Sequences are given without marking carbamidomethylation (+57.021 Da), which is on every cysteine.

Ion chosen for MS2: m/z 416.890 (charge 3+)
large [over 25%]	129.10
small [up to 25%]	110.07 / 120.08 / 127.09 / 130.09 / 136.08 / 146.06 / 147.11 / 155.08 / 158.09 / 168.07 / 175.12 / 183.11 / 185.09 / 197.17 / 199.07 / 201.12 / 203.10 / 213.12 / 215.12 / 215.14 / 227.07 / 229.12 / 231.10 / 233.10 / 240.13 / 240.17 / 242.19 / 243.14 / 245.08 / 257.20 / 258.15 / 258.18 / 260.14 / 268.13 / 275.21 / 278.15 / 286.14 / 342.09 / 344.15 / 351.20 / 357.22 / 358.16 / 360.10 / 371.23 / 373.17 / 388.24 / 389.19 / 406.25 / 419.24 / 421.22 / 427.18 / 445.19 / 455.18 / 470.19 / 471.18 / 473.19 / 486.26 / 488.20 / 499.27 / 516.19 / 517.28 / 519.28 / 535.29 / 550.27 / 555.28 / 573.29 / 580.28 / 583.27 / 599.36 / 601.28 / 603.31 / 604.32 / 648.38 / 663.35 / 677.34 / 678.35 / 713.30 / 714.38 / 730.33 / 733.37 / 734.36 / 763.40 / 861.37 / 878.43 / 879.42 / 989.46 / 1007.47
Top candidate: IKEDDIEMKK
Estimated confidence: 0.99
Molecular formula: C53H93N13O19S; Theoretical neutral mass: 1247.6431 Da; Bond coverage: 8 of 9; Order not fixed by the main ion series: I1-K2
Assignments:
  147.11 y1
  275.21 y2
  406.25 y3
  535.29 y4
  648.38 y5
  763.40 y6
  878.43 y7
  1007.47 y8
  242.19 b2
  371.23 b3
  601.28 b5
  129.10 y1-H2O
  130.09 y1-NH3
  257.20 y2-H2O
  258.18 y2-NH3
  388.24 y3-H2O
  517.28 y4-H2O
  989.46 y8-H2O
  583.27 b5-H2O
  573.29 a5
  342.09 internal-EDD-H2O
  344.15 internal-DDI
  358.16 internal-DIE
  360.10 internal-EDD
  373.17 internal-KED
  389.19 internal-EMK
  473.19 internal-EDDI
  488.20 internal-KEDD

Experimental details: The biological material was derived from Homo sapiens. Sample conditions: strain: HEK293T; material: cells; method: Q Exactive, data-dependent MS/MS. Protease used: trypsin. Ion dissociation was performed by HCD.